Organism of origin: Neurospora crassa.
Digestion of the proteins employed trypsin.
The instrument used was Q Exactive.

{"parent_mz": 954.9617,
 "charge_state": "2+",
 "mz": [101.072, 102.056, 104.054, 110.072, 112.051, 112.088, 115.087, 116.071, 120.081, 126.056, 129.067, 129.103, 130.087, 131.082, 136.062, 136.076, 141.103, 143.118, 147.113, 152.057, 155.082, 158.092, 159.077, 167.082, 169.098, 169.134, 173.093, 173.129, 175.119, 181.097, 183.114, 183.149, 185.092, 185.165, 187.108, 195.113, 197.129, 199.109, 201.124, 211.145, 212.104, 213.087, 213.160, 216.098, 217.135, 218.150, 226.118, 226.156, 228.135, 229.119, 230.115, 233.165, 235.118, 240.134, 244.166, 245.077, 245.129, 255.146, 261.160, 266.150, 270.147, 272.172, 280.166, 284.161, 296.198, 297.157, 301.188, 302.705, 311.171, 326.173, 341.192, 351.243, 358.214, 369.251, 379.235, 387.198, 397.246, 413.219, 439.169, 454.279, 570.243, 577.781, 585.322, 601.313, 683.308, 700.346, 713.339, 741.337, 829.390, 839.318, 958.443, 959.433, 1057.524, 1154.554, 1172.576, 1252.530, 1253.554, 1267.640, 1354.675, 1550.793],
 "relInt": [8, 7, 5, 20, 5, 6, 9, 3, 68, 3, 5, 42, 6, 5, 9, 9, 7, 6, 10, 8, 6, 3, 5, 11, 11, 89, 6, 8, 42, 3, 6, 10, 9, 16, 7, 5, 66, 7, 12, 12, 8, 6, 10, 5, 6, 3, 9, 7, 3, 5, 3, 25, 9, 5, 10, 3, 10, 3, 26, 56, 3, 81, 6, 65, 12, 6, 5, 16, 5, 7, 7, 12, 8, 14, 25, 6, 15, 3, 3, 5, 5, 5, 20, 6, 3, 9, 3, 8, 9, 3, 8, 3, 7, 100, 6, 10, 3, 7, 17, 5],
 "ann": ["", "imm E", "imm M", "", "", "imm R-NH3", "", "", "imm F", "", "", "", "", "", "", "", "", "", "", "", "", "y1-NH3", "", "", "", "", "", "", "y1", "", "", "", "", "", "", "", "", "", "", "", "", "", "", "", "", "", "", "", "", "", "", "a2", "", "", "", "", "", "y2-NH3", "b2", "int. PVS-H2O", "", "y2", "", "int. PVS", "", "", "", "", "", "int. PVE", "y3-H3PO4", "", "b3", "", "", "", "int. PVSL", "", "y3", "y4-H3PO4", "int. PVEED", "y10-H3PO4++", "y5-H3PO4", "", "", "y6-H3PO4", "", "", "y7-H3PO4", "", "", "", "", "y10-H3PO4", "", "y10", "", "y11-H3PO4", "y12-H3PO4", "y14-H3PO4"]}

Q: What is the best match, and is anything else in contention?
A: LFPVSLPVEEDMIS(+79.97)PR - 0.99

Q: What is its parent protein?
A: Folliculin-interacting protein N-terminal domain-containing protein (NCU07707, Q7S9J9), residues 288 to 303.

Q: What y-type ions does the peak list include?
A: y1, y2, y3 and y10.

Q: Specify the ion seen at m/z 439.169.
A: What appears at m/z 439.169 is y3, namely the last 3 residues (SPR), charge 1+.